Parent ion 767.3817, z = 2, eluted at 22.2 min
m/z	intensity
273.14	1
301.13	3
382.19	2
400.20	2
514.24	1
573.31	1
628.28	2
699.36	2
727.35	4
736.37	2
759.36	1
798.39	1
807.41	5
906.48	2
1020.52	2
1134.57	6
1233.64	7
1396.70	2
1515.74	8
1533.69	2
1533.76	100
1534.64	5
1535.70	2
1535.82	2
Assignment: HYVNNVAYQNGVR, probability 0.99
Molecular formula: C67H100N22O20
Explained intensity: 88%
Bond coverage: 8 of 12
Measured neutral mass: 1532.749 Da
Order not fixed by the main ion series: Q9-R13
Annotated peaks:
273.14	1	a2
301.13	3	b2
382.19	2	b3-H2O
400.20	2	b3
514.24	1	b4
573.31	1	y5
628.28	2	b5
699.36	2	a6
727.35	4	b6
736.37	2	y6
759.36	1	?
798.39	1	b7
807.41	5	y7
906.48	2	y8
1020.52	2	y9
1134.57	6	y10
1233.64	7	y11
1396.70	2	y12
1515.74	8	?
1533.69	2	?
1533.76	100	parent
1534.64	5	?
1535.70	2	?
1535.82	2	?

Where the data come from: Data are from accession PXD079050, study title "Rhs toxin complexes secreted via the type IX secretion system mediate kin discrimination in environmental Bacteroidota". The sample under study is from Chryseobacterium nematophagum. Experimental condition: material: culture supernatant (secreted proteins); time: overnight culture; extract: TCA precipitation. Digest: trypsin. Data were collected on timsTOF HT.